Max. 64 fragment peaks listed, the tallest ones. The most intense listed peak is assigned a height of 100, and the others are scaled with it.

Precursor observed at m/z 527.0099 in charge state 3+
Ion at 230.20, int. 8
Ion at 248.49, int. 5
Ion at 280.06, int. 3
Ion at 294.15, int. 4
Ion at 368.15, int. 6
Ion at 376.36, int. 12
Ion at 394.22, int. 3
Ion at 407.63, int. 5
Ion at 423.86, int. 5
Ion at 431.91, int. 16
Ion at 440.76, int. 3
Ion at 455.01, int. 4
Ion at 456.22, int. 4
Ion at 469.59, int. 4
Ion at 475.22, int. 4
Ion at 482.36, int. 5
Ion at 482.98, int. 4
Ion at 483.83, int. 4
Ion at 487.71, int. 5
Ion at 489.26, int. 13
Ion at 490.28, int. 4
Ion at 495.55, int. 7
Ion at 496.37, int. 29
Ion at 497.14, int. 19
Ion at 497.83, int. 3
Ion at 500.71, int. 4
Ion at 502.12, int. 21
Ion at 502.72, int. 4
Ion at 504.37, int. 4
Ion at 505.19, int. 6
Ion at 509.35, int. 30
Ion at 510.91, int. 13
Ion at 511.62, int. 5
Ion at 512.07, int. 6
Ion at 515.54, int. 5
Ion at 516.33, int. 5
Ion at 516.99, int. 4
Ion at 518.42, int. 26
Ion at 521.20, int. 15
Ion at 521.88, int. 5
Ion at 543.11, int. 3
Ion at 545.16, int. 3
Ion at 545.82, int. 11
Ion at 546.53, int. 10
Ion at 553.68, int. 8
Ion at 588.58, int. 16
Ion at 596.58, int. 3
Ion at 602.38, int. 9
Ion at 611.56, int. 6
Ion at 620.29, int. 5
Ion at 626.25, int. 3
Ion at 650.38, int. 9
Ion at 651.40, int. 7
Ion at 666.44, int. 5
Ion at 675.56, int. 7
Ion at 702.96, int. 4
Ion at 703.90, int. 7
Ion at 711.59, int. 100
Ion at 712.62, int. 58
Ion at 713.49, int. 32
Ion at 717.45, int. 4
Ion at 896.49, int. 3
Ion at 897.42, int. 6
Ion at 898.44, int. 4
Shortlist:
* (tmt)-K(tmt)FQEVIK(tmt) - 0.99
PTMs: a TMT 6/10/11-plex tag on the N-terminus, a TMT 6/10/11-plex tag on K1 and a TMT 6/10/11-plex tag on K7
Monoisotopic mass: 1578.0113 Da
Matched intensity: 19%
Bonds covered: 4 of 6
Neutral mass: 1578.008 Da
Peak labels:
376.36 → y1+
431.91 → b3++
489.26 → y2+
490.28 → y2+ isotope
496.37 → b4++
521.20 → p-H2O+++
545.82 → b5++
588.58 → y3+
602.38 → b6++

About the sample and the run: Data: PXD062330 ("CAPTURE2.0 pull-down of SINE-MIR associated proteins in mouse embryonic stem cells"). Sample origin: Mus musculus. Conditions of this sample: strain: embryonic stem cells; material: cells; extract: CAPTURE2.0 biotin pull-down (biotinylated dCas9 with MIR-targeting sgRNAs). Protease: trypsin. MS2 spectra: CID, acquired on Orbitrap Eclipse. Fragments were measured at unit resolution, so match them within 0.5 m/z.